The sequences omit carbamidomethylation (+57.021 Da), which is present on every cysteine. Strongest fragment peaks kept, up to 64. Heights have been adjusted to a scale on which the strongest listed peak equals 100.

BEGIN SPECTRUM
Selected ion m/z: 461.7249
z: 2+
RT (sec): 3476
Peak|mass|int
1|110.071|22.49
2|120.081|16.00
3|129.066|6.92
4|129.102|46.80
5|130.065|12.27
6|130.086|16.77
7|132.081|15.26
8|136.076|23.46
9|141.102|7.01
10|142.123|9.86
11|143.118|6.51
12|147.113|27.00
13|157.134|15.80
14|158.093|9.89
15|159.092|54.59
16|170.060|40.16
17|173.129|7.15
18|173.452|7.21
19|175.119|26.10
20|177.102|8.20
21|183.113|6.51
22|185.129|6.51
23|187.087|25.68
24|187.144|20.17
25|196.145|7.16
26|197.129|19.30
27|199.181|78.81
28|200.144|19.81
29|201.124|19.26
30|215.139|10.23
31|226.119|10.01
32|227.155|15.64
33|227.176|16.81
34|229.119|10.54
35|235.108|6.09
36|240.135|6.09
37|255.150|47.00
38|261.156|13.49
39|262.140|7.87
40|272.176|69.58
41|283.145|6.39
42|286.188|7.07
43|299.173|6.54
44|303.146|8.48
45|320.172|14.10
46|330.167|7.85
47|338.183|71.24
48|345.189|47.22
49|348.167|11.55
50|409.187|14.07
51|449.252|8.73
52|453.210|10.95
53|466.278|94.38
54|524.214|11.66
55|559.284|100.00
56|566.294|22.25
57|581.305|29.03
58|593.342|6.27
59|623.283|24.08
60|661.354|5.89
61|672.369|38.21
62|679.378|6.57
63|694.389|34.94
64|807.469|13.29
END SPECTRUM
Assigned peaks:
* 175.12 = y(1)
* 409.19 = y(3)
* 524.21 = y(4)
* 623.28 = y(5)
* 158.09 = y(1)-17
* 345.19 = y(3)-64
* 559.28 = y(5)-64
* 672.37 = y(6)-64
* 272.18 = a(2)
* 453.21 = prec-17(2+)
* 159.09 = immonium W
Candidate sequences:
* WIVDSM[Oxidation]R - confident, 99%
Modifications: oxidation on M6
Elemental formula: C40H63N11O12S
Monoisotopic mass: 921.4378 Da
Explained intensity: 29%
Backbone bonds with an ion: 4 of 6
Organism: Fusobacterium nucleatum
Measured neutral mass: 921.435 Da
Order not fixed by the main ion series: W1-I2, S5-M6

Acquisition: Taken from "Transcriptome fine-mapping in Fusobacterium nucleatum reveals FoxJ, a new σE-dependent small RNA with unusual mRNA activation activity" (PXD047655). Source organism: Fusobacterium nucleatum subsp. nucleatum ATCC 23726. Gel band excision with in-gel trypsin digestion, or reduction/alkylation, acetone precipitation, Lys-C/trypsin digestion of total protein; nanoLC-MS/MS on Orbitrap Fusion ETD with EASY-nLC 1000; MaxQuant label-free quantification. Conditions of this sample: strain: ATCC 23726; material: cells; genome: NZ_CP028109.1. Proteolysis: trypsin. Note that the data were acquired on Orbitrap Fusion with HCD fragmentation.